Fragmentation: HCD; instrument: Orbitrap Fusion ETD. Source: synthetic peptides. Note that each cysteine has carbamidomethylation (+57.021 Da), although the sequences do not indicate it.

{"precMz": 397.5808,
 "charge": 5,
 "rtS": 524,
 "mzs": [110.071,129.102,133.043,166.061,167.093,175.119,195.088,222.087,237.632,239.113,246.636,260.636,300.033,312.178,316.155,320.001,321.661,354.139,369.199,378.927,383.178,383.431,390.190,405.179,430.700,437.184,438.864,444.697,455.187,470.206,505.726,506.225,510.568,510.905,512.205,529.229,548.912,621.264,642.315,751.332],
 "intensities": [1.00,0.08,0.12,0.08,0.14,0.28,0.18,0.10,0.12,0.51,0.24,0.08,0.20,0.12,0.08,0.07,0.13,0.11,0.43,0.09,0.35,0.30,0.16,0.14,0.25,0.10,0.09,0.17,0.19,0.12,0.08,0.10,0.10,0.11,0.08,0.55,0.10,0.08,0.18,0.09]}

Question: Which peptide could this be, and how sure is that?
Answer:
1. THTDERPHACHLCGHR (almost certain, 99%)

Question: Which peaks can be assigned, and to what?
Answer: y1 175.12 | y2 312.18 | y3 369.20 | y4 529.23 | y5 642.32 | y5^2+ 321.66 | y6^2+ 390.19 | y7^2+ 470.21 | y8^2+ 505.73 | y12^3+ 510.57 | y13^3+ 548.91 | b2 239.11 | b4 455.19 | y4-17 512.21 | GH-28 internal 167.09 | GH internal 195.09 | HTD internal 354.14 | immonium H 110.07 | immonium C(cam) 133.04 | y8^2+ 13C 506.23 | y12^3+ 13C 510.91

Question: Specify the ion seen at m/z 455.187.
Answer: The signal at m/z 455.187 corresponds to b4, namely the first 4 residues (THTD), charge 1+.

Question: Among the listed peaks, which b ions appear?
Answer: b2 and b4.

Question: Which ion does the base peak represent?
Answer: You are looking at immonium H at m/z 110.071, which corresponds to the immonium ion of histidine.